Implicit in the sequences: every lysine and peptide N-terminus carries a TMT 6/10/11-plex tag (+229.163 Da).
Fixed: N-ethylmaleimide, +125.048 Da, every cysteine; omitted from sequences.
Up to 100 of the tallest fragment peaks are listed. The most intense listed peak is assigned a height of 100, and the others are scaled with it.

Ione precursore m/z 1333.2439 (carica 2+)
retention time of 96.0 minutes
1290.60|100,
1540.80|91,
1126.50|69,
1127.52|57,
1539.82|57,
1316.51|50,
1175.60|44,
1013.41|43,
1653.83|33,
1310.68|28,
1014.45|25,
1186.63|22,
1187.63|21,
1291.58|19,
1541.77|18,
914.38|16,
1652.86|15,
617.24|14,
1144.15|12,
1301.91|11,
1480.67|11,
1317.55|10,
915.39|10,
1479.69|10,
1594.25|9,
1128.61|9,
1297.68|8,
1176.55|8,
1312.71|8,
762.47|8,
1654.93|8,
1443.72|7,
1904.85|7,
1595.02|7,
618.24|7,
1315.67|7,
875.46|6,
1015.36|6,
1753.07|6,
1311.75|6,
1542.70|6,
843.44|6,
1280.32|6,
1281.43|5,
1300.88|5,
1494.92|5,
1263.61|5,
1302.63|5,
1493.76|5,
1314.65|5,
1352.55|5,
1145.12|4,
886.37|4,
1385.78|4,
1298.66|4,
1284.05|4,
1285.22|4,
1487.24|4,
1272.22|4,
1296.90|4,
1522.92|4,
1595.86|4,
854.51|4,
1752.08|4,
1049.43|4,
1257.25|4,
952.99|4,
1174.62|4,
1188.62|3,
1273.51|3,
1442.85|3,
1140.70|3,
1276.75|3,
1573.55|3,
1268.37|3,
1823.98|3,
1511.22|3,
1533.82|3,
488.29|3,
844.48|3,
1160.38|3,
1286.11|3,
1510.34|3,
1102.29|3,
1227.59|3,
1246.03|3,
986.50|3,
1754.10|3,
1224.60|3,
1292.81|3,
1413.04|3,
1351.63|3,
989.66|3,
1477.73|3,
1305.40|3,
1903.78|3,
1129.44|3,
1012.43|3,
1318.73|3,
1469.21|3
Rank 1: EEEPEAVLPGAQPTLIS(fo)AISK, probability 0.55; else EEEPEAVLPGAQPTLISAIS(fo)K, probability 0.35
Ions assigned (best match):
488.29 → b2
617.24 → b3
618.24 → b3 13C
762.47 → y5
843.44 → b5
844.48 → b5 13C
875.46 → y6
886.37 → a6
914.38 → b6
915.39 → b6 13C
1013.41 → b7
1014.45 → b7 13C
1126.50 → b8
1127.52 → b8 13C
1186.63 → y9
1187.63 → y9 13C
1297.68 → y10-NH3
1298.66 → y10-NH3 13C
1314.65 → y10
1351.63 → b11
1385.78 → y11
1442.85 → y12
1479.69 → b12
1539.82 → y13
1652.86 → y14
1752.08 → y15

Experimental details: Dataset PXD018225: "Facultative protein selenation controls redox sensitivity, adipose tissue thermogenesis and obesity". The specimen is from Mus musculus. Proteins were proteolysed with trypsin. MS2 spectra: CID, acquired on LTQ Orbitrap Velos. MS2 resolution: low (0.5 m/z tolerance).